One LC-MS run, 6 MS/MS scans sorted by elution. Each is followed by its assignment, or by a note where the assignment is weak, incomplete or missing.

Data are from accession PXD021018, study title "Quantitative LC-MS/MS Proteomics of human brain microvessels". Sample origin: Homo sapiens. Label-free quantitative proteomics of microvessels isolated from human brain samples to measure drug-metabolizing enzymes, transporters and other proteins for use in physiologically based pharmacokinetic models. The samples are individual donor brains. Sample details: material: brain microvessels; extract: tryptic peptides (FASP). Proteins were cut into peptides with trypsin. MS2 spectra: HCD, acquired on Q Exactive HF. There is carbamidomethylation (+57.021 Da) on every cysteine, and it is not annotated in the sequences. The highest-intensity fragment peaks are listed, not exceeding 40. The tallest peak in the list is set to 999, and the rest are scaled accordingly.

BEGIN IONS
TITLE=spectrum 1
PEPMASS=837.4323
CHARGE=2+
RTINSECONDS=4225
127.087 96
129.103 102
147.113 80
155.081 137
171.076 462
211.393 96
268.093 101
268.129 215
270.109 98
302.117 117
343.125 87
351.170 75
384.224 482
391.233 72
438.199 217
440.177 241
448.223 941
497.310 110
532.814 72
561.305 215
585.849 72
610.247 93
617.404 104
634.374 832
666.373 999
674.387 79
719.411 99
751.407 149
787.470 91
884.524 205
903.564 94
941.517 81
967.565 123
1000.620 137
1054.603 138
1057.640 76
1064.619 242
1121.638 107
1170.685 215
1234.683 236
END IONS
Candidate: GDP(ox)GPP(ox)GPPPVILP(ox)GMK (about even); or GDP(ox)GPP(ox)GPPPVILPGM(ox)K (less likely)
Positional isomers that this scan does not fully resolve.
Fragment assignments under the best match:
| m/z | ion |
|---|---|
| 127.09 | internal GP-CO |
| 129.10 | y1-H2O |
| 147.11 | y1 |
| 155.08 | internal GP |
| 171.08 | internal P(ox)G |
| 268.09 | b3-H2O |
| 268.13 | internal P(ox)GP |
| 302.12 | internal P(ox)GM |
| 343.13 | b4 |
| 391.23 | internal PPPV |
| 438.20 | internal P(ox)GPP(ox)G |
| 440.18 | b5 |
| 448.22 | y4 |
| 532.81 | y10++ |
| 561.31 | y5 |
| 610.25 | b7 |
| 617.40 | internal PPPVIL |
| 666.37 | y13++ |
| 674.39 | y6 |
| 751.41 | y15++ |
| 967.57 | y9 |
| 1064.62 | y10 |
| 1121.64 | y11 |
| 1234.68 | y12 |

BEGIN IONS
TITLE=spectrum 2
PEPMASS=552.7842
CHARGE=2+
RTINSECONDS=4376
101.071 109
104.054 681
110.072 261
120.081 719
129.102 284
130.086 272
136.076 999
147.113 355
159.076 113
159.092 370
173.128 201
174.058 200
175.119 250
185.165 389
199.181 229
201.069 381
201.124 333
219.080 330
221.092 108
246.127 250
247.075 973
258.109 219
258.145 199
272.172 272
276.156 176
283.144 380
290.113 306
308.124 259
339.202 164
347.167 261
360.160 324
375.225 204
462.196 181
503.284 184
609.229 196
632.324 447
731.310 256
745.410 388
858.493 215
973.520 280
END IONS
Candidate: MDLIEQVEK (almost certain)
Precursor error: +0.5 ppm | From protein: Ubiquitin thioesterase OTUB1 (OTUB1, Q96FW1)
Fragment assignments:
| m/z | ion |
|---|---|
| 101.07 | Imm-Q |
| 104.05 | Imm-M |
| 129.10 | y1-H2O |
| 130.09 | y1-NH3 |
| 147.11 | y1 |
| 219.08 | a2 |
| 247.08 | b2 |
| 258.15 | y2-H2O |
| 276.16 | y2 |
| 360.16 | b3 |
| 375.23 | y3 |
| 503.28 | y4 |
| 632.32 | y5 |
| 745.41 | y6 |
| 858.49 | y7 |
| 973.52 | y8 |

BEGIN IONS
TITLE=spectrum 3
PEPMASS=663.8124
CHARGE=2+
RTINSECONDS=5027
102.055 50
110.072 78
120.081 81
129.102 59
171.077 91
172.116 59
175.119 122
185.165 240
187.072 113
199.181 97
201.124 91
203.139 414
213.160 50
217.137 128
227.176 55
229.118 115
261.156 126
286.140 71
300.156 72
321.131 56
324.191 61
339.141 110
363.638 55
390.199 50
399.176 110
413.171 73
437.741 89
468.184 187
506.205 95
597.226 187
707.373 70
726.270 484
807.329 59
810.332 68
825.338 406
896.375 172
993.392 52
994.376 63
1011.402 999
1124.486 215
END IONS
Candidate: SNHEEEVADLLA (almost certain)
Precursor error: +0.2 ppm | From protein: Neurofilament medium polypeptide (NEFM, P07197)
Fragment assignments:
| m/z | ion |
|---|---|
| 102.06 | Imm-E |
| 110.07 | Imm-H |
| 187.07 | internal AD |
| 199.18 | internal LL-CO |
| 201.12 | internal EV-CO |
| 203.14 | y2 |
| 227.18 | internal LL |
| 229.12 | internal EV |
| 286.14 | internal VAD |
| 300.16 | internal EVA |
| 321.13 | b3-H2O |
| 339.14 | b3 |
| 363.64 | b6++ |
| 413.17 | b7++ |
| 468.18 | b4 |
| 506.21 | b9++ |
| 597.23 | b5 |
| 726.27 | b6 |
| 807.33 | b7-H2O |
| 825.34 | b7 |
| 896.38 | b8 |
| 993.39 | b9-H2O |
| 994.38 | b9-NH3 |
| 1011.40 | b9 |
| 1124.49 | b10 |

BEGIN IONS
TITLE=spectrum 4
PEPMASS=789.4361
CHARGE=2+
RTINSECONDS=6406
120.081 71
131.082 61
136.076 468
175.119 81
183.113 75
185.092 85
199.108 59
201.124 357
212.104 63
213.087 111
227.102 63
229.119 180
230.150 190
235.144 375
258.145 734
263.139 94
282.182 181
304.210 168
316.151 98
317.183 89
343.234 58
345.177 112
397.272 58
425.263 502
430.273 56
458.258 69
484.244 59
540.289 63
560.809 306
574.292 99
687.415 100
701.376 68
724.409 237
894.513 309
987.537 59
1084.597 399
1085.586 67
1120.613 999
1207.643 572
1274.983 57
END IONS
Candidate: SGLISPEGLAIDHIR (almost certain)
Precursor error: +0.2 ppm | From protein: Nidogen-2 (NID2, Q14112)
Fragment assignments:
| m/z | ion |
|---|---|
| 175.12 | y1 |
| 183.11 | internal IS-H2O |
| 185.09 | internal SP |
| 199.11 | internal PE-CO |
| 201.12 | internal IS |
| 227.10 | internal PE |
| 229.12 | internal ID |
| 230.15 | a3 |
| 258.15 | b3 |
| 425.26 | y3 |
| 458.26 | b5 |
| 540.29 | y4 |
| 560.81 | y10++ |
| 724.41 | y6 |
| 894.51 | y8 |
| 1120.61 | y10 |
| 1207.64 | y11 |

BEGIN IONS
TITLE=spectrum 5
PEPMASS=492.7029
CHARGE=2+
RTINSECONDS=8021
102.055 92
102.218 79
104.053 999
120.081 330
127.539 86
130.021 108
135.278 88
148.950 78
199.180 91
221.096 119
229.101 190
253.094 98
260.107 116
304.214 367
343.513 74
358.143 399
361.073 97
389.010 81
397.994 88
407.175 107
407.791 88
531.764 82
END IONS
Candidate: MQFPMEMA (less likely)
Fragment assignments:
| m/z | ion |
|---|---|
| 102.06 | Imm-E |
| 104.05 | Imm-M |
| 120.08 | Imm-F |
| 221.10 | y2 |
| 229.10 | internal PM |
| 260.11 | b2 |
| 358.14 | internal PME |
| 407.18 | b3 |

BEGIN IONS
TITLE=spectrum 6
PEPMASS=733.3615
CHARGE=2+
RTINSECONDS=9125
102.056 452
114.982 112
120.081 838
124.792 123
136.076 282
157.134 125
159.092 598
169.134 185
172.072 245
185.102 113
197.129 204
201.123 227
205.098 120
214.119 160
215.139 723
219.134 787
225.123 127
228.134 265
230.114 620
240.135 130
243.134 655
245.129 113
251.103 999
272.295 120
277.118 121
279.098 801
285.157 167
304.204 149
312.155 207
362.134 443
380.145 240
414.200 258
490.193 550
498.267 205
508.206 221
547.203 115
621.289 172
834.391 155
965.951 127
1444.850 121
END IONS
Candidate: DYTQINVGNLELS (almost certain)
Precursor error: -0.8 ppm | From protein: Probable ATP-dependent RNA helicase DDX17 (DDX17, Q92841)
Fragment assignments:
| m/z | ion |
|---|---|
| 102.06 | Imm-E |
| 136.08 | Imm-Y |
| 201.12 | y2-H2O |
| 219.13 | y2 |
| 251.10 | a2 |
| 279.10 | b2 |
| 285.16 | internal GNL |
| 362.13 | b3-H2O |
| 380.15 | b3 |
| 414.20 | internal GNLE |
| 490.19 | b4-H2O |
| 508.21 | b4 |
| 621.29 | b5 |
| 834.39 | b7 |